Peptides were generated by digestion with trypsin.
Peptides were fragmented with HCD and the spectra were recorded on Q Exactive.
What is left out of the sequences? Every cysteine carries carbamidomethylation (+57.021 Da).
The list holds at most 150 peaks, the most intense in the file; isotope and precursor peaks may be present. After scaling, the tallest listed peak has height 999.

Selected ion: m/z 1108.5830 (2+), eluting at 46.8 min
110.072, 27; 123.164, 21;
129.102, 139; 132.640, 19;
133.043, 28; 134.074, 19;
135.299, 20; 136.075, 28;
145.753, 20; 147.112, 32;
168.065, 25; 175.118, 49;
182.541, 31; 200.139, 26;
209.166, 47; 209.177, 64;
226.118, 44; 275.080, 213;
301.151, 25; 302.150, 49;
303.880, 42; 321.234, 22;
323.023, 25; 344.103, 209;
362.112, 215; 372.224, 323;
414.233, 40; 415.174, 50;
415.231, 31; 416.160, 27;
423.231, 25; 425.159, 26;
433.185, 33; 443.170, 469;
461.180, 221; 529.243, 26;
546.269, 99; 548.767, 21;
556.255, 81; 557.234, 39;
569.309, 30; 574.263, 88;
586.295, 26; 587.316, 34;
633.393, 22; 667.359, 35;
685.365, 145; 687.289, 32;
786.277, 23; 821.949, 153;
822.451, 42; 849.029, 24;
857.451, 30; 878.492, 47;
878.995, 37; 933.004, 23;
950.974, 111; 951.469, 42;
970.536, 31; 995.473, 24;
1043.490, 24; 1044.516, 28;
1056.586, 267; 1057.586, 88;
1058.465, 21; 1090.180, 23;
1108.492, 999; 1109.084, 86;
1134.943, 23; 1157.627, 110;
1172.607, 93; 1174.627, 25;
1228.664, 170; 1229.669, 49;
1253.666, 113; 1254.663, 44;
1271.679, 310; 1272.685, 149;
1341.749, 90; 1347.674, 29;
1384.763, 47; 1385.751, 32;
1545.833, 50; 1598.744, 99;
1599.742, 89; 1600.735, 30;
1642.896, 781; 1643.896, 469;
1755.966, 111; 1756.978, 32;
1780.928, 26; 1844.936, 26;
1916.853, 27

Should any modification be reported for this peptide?
No modification to report.

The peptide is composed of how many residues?
20 residues long.

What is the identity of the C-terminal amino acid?
K, that is, lysine.

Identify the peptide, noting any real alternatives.
1. CNSVLPGFIATPMTQKVPQK (prob. 99%)

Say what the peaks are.
y15	1642.90
y15 iso1	1643.90
b4-H2O	443.17
y3	372.22
y9	1056.59
b4	461.18
b3	362.11
b2	275.08
b3-H2O	344.10
y11	1228.66
y15^2+	821.95
PMTQKV internal	685.37
y1-H2O	129.10
y16	1755.97
y10	1157.63
a5	546.27
y12	1341.75
b5	574.26
y9 iso1	1057.59
b5-H2O	556.26
y14	1545.83
PGF internal	302.15
y11 iso1	1229.67
y16^2+	878.49
PQ internal	226.12
y15^2+ iso1	822.45
NSVL internal	414.23
b5-NH3	557.23
y16^2+ iso1	879.00
PGFIAT internal	587.32
a4	433.19
y16 iso1	1756.98
y1	147.11
LPGF internal	415.23
a1	133.04
b17	1844.94
NSV internal	301.15

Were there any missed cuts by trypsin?
Total missed: 1 (after K16).

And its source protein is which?
(3R)-3-hydroxyacyl-CoA dehydrogenase (HSD17B8, Q92506), residues 194 to 213.